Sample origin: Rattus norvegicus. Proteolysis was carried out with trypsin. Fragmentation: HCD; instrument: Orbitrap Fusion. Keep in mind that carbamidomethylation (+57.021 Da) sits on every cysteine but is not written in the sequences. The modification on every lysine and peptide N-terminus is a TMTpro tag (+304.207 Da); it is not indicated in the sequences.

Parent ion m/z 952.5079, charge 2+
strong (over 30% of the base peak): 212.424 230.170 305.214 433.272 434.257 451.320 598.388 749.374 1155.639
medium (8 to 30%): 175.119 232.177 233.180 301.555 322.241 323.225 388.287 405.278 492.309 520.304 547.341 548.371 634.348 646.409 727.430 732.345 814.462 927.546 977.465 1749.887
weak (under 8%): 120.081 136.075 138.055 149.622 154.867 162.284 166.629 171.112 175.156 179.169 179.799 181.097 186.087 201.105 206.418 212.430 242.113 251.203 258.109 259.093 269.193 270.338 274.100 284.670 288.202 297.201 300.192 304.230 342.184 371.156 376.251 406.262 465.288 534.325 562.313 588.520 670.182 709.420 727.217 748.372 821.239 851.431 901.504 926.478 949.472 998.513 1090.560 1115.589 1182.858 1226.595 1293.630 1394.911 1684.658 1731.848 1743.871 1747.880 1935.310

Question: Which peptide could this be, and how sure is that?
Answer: QSNDPMLSEFK (secure)

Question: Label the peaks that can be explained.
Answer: y1 (451.32), y2 (598.39), y3 (727.43), y4 (814.46), y5 (927.55), y7 (1155.64), b1 (433.27), b2 (520.30), b3 (634.35), b4 (749.37), b6 (977.47), b7 (1090.56), y3-H2O (709.42), b4-NH3 (732.35), a1 (405.28), a2 (492.31), a6 (949.47), PML internal (342.18), imm F (120.08), tag ion (305.21)

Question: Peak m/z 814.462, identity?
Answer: The ion y4 gives the peak at m/z 814.462; it corresponds to the last 4 residues (SEFK), charge 1+.